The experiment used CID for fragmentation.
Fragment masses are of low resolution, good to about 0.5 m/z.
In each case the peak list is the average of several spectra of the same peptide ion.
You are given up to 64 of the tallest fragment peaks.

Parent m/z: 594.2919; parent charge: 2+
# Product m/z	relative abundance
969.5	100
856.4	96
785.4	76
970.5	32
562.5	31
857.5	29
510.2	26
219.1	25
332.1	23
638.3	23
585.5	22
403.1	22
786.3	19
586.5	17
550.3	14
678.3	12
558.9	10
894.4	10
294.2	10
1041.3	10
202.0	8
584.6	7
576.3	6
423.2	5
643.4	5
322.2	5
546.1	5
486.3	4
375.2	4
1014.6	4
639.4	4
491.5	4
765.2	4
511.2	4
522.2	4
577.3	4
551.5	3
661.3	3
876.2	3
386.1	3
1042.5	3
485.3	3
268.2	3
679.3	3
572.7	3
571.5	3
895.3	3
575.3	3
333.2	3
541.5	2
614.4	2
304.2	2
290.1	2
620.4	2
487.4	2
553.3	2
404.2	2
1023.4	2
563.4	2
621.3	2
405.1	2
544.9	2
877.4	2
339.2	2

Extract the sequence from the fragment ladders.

Taking the precursor at m/z 594.2919 with its charge of 2+, we get a neutral mass of 1186.569 Da.

y ions: C-terminus first, starting mass water plus a proton (19.018):
y2 294.2: +275.2 = maybe F + K/Q, or K/Q + M(+15.99); order not shown
y3 423.2: +129.0 = E
y4 510.2: +87.0 = S
y5 638.3: +128.1 = K/Q
y6 785.4: +147.1 = F
y7 856.4: +71.0 = A
y8 969.5: +113.1 = L/I
Whole peptide (MH+) minus the last y ion: 218.1 = maybe A + F, or A + M(+15.99), or C + D, or M + S; order not shown

Here is the b series, read from the N-terminus and starting from a proton (1.007):
b2 219.1: +218.1 = maybe A + F, or A + M(+15.99), or C + D, or M + S; order not shown
b3 332.1: +113.0 = L/I
b4 403.1: +71.0 = A
b5 550.3: +147.2 = F
b6 678.3: +128.0 = K/Q
b8 894.4: +216.1 = maybe C + L/I, or D + T, or E + S; order not shown
End of the b ladder to MH+ - H2O: 275.2 = maybe F + K/Q, or K/Q + M(+15.99); order not shown

From these steps alone: (218.1 Da)LAF(K/Q)SE(275.2 Da). L is written for L/I.

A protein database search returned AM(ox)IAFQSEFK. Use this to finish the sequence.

218.1 = AM(ox) (calculated 218.073)
275.2 = FK (calculated 275.163)
Peptide mass: 1186.569 Da (calculated).

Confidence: high, 99%
Fragment annotation:
- 969.5: y8
- 856.4: y7
- 785.4: y6
- 970.5: y8 M+1
- 857.5: y7 M+1
- 510.2: y4
- 219.1: b2
- 332.1: b3
- 638.3: y5
- 585.5: parent-H2O^2
- 403.1: b4
- 786.3: y6 M+1
- 550.3: b5
- 678.3: b6
- 558.9: y9^2
- 894.4: b8
- 294.2: y2
- 202.0: b2-NH3
- 423.2: y3
- 375.2: a4
- 639.4: y5 M+1
- 511.2: y4 M+1
- 661.3: b6-NH3
- 485.3: y8^2
- 679.3: b6 M+1
- 895.3: b8 M+1
- 304.2: a3
- 404.2: b4 M+1
- 1023.4: b9-H2O